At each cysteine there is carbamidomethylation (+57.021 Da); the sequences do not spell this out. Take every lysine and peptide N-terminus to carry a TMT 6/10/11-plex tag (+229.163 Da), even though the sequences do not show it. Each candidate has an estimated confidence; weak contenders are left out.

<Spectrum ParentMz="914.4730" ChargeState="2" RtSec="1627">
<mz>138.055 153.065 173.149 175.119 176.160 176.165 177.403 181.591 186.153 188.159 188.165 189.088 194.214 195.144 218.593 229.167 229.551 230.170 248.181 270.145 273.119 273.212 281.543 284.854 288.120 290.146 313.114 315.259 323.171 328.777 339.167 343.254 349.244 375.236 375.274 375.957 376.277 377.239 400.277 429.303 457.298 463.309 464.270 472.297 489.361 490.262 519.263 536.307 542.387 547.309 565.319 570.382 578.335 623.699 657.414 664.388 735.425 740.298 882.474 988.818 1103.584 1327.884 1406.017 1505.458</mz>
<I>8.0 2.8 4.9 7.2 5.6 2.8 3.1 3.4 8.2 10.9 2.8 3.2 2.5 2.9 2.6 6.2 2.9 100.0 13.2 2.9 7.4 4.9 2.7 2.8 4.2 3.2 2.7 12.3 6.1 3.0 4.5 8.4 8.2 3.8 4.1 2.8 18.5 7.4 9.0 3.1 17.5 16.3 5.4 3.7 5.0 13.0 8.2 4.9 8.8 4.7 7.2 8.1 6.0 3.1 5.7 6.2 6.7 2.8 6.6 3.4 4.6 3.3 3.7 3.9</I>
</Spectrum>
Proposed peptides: {"LGGISSTEEM[+15.9949]DSK": 0.99}
Elemental formula: C70[13C]8H132N16[15N]2O29S
Calculated mass: 1826.9337 Da
Error: -1.3 ppm
Matched intensity: 47%
Bonds covered: 9 of 12
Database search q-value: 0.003
Protein match: E3 ubiquitin-protein ligase BRE1B (Rnf40, Q8CJB9)
Residues: 38-50
Species: Rattus norvegicus
Peak identities:
y1	376.277
y2	463.309
y3	578.335
b1	343.254
b2	400.277
b3	457.298
b4	570.382
b5	657.414
b9	1103.584
a1	315.259
a3	429.303
a4	542.387
precursor-CH4SO 2+	882.474
tag ion	230.170

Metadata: The biological material was derived from Rattus norvegicus. Recorded for this sample: material: whole brain. The digest was prepared with trypsin. The spectra come from Orbitrap Fusion, and fragmentation was by HCD.